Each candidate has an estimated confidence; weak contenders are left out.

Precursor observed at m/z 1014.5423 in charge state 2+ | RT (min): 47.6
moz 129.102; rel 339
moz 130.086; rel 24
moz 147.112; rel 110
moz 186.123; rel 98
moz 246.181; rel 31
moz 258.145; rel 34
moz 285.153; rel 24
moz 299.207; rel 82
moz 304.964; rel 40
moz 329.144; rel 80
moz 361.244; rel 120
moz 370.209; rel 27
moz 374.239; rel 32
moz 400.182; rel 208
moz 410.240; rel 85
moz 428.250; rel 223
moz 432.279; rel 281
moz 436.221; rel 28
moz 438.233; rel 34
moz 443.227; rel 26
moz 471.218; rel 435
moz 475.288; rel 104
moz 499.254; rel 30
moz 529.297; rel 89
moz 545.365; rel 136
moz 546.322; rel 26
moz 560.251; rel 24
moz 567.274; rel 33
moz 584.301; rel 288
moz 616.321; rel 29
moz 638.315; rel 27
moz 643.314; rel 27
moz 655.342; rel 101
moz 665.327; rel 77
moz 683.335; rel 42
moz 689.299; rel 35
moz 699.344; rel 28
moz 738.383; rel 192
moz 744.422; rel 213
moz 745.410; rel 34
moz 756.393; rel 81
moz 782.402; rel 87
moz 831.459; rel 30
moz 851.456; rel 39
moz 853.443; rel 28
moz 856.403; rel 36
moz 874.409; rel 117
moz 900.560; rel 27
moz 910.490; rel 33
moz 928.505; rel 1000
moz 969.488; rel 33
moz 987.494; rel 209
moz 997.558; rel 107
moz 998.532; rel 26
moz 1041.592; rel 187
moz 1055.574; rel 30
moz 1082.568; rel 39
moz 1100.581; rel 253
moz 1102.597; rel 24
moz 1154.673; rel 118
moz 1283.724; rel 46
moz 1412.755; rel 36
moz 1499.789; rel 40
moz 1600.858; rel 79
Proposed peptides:
1. LGKETSEELLPSPTATQVK | 0.99
Mods: none
Chemical formula: C88H150N22O32
Theoretical neutral mass: 2027.0787 Da
Precursor error: -4.2 ppm
Stretches of unproven order: L1-K3, P13-T14
Peak labels:
mz,ion
129.10,y1-H2O
130.09,y1-NH3
147.11,y1
186.12,internal-GK
246.18,y2
258.15,internal-KE
299.21,b3
374.24,y3
410.24,b4-H2O
428.25,b4
475.29,y4
529.30,b5
546.32,y5
616.32,b6
744.42,y7
831.46,y8
856.40,b8-H2O
874.41,b8
910.49,y9-H2O
928.51,y9
969.49,b9-H2O
987.49,b9
1041.59,y10
1082.57,b10-H2O
1100.58,b10
1154.67,y11
1283.72,y12
1412.76,y13
1499.79,y14
1600.86,y15

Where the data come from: The sample under study is from Mus musculus. Experimental condition: material: male germ cells; fraction: fraction 2. Digestion: trypsin. Spectra were acquired by HCD fragmentation; the instrument was Q Exactive HF.